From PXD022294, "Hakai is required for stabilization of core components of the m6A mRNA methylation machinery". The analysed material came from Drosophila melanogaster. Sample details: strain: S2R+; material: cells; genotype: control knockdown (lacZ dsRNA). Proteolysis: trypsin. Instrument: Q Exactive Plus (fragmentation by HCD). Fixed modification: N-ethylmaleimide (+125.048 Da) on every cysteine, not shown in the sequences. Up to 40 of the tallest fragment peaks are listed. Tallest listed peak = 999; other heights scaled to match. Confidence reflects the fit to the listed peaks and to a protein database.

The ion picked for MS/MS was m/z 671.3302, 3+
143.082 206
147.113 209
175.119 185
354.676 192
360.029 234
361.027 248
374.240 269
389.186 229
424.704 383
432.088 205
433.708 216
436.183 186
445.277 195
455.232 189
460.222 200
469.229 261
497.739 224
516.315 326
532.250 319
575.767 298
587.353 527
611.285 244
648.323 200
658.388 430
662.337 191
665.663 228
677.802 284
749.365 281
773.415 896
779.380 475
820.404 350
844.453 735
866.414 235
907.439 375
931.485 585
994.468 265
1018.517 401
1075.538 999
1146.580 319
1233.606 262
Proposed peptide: HGKNEAAASAGSSADAAAANIK, probability 0.99
Modifications: none
Chemical formula: C81H134N28O32
Matched intensity: 76%
Bond coverage: 14 of 21
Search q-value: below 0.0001
Source protein: BcDNA.LD23634 (BcDNA.LD23634, Q9V3Y5)
Position in protein: 855-876
Organism: Drosophila melanogaster
Measured neutral mass: 2010.969 Da
Order not fixed by the main ion series: H1-A7, N20-I21
Annotation:
ion	m/z
y1	147.113
y3	374.240
y4	445.277
y5	516.315
y6	587.353
y7	658.388
y8	773.415
y9	844.453
y10	931.485
y11	1018.517
y12	1075.538
y13	1146.580
y14	1233.606
b7²⁺	354.676
b8	779.380
b9	866.414
b9²⁺	433.708
b10²⁺	469.229
b11	994.468
b11²⁺	497.739
b15²⁺	677.802
b9-H2O²⁺	424.704
b10-H2O²⁺	460.222
b12-H2O²⁺	532.250
b13-H2O²⁺	575.767
b14-H2O²⁺	611.285
int(AA)	143.082
Probably co-isolated: FSNSSATDDSIAK [z=2] - b4 436.183, y6 648.323, y7 749.365, y8 820.404, y9 907.439